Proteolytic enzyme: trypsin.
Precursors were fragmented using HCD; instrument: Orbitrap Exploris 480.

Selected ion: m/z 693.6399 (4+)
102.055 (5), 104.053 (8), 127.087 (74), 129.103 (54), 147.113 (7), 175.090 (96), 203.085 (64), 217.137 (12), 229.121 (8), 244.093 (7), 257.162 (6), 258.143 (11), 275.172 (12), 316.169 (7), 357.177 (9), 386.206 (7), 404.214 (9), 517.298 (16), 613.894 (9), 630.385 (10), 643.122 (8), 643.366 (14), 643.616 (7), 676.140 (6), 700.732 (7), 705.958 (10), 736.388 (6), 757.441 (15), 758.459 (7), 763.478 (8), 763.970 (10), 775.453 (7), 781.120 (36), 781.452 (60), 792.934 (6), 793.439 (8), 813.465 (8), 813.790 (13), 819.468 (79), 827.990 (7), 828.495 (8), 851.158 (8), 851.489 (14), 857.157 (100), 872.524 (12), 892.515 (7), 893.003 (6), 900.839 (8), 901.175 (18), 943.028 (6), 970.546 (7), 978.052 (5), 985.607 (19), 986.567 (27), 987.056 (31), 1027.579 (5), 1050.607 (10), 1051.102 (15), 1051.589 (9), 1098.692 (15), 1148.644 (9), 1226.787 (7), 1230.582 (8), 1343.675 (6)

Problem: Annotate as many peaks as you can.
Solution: 147.113 -> y1, 275.172 -> y2, 404.214 -> y3, 517.298 -> y4, 630.385 -> y5, 872.524 -> y7, 985.607 -> y8, 1098.692 -> y9, 1226.787 -> y10, 613.894 -> y10++, 705.958 -> y12++, 763.478 -> y13++, 827.990 -> y14++, 892.515 -> y15++, 943.028 -> y16++, 986.567 -> y17++, 1050.607 -> y18++, 700.732 -> y18+++, 757.441 -> y20+++, 781.120 -> y21+++, 819.468 -> y22+++, 857.157 -> y23+++, 643.122 -> y23++++, 900.839 -> y24+++, 203.085 -> b2, 316.169 -> b3, 129.103 -> y1-H2O, 257.162 -> y2-H2O, 258.143 -> y2-NH3, 386.206 -> y3-H2O, 978.052 -> y17-NH3++, 175.090 -> a2, 229.121 -> int(ID), 244.093 -> int(DAG), 357.177 -> int(IDAG), 102.055 -> immonium E, 104.053 -> immonium M, 781.452 -> y21+++ M+1, 828.495 -> y14++ M+1, 901.175 -> y24+++ M+1, 1051.102 -> y18++ M+1

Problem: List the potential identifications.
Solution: AMIDAGLKSTEEDALKILNKIIEQK
Certainty: secure, 99%
Runners-up: none close